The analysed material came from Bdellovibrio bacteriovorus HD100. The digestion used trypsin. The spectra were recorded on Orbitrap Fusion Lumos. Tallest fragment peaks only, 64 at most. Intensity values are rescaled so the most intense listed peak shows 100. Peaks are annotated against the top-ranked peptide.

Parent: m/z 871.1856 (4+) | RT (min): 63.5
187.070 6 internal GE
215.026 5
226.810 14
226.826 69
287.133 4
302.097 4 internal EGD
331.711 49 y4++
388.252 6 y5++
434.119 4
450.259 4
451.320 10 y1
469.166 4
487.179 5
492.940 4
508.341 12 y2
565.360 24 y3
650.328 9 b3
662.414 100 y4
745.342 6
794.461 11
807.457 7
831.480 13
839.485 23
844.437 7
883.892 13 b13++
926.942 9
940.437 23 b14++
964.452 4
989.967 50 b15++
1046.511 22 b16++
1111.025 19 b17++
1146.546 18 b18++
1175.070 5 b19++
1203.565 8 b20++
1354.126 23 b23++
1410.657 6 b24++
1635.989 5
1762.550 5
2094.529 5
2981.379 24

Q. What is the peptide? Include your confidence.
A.
1. (+304.21)-ESEPSESESRPSC(+57.02)LVIEAGGEGDLPGGK(+304.21) (99%)

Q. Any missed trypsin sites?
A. No missed sites.

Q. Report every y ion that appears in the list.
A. y1, y2, y3, y4 and y5.

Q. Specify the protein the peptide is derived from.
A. Uncharacterized protein (Bd2058, Q6MLF3), residues 474 to 501.